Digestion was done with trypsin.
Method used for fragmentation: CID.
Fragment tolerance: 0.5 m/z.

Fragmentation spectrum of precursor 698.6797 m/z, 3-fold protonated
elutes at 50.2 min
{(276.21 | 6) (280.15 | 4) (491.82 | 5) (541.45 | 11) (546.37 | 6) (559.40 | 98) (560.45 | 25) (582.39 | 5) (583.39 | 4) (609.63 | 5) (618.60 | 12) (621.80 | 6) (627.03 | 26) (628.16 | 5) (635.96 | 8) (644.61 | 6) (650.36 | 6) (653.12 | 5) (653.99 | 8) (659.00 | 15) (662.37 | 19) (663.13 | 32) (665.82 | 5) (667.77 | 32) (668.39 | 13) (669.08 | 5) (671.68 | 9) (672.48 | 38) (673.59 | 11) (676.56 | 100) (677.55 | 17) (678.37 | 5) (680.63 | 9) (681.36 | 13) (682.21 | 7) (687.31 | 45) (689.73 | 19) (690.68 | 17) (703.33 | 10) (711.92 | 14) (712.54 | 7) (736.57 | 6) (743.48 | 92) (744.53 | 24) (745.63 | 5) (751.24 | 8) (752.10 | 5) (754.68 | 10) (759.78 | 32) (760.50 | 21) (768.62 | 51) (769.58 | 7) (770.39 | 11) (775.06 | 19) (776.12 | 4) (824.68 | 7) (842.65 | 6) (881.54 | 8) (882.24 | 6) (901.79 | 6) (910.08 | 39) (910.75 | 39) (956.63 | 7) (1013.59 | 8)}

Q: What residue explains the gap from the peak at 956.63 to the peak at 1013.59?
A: The difference is 56.96, which corresponds to glycine (G), residue mass 57.02.

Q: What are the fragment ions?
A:
b13²⁺	676.56
y5	559.40
y7	743.48
b15²⁺	768.62
y18²⁺	910.08
y6	672.48
y13²⁺	663.13
b12²⁺	627.03
y5+i	560.45
y7+i	744.53
y15²⁺	775.06
b14²⁺	711.92
y6+i	673.59
b10²⁺ or y5-H2O	541.45
b7	770.39
y13-H2O²⁺	653.99
y17²⁺	881.54
y10	1013.59
y9	956.63
b5	546.37
b2	276.21
y8	842.65
b9²⁺	491.82

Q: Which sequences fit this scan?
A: M[Oxidation]QGNVSHPDVGNVALPGVMR
Reliability: near certain

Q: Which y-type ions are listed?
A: y5, y6, y7, y8, y9, y10, y13, y15, y17 and y18.